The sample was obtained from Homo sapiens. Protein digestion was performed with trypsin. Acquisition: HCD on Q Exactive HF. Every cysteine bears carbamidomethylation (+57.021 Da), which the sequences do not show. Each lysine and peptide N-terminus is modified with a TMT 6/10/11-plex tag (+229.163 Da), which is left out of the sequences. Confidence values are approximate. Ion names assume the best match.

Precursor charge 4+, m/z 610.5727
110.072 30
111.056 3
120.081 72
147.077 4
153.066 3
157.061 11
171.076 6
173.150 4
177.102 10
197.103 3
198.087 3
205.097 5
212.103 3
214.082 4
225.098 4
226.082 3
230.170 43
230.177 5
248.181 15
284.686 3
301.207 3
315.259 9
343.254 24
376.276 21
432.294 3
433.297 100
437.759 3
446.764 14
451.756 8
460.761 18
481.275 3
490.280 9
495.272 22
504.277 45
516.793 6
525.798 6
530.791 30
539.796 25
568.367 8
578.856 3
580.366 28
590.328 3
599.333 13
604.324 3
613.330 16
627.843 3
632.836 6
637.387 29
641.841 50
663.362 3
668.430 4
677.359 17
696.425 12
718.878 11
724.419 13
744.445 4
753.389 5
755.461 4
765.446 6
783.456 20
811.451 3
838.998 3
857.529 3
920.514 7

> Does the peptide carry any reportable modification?
No, none to report.

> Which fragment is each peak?
ion	m/z
imm H	110.07
imm F	120.08
int(FG-CO)	177.10
int(SH-CO)	197.10
int(FG)	205.10
int(SH)	225.10
tag ion	230.17
a1	315.26
b1	343.25
y1	376.28
y2	433.30
b6-H2O++	451.76
b6++	460.76
b7-H2O++	495.27
b7++	504.28
b8-H2O++	530.79
b8++	539.80
b3	568.37
y3	580.37
b9-H2O++	604.32
b9++	613.33
b10-H2O++	632.84
y4	637.39
b10++	641.84
a4	668.43
b11++	677.36
b4	696.43
b12-H2O++	718.88
y5	724.42
a5	755.46
b5-H2O	765.45
b5	783.46
y6	811.45
b6	920.51

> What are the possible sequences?
LPQQSHSAFGATSSSSGFGK, confident, 99%

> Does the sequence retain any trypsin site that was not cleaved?
Missed cleavages: none.

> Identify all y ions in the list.
y1, y2, y3, y4, y5 and y6.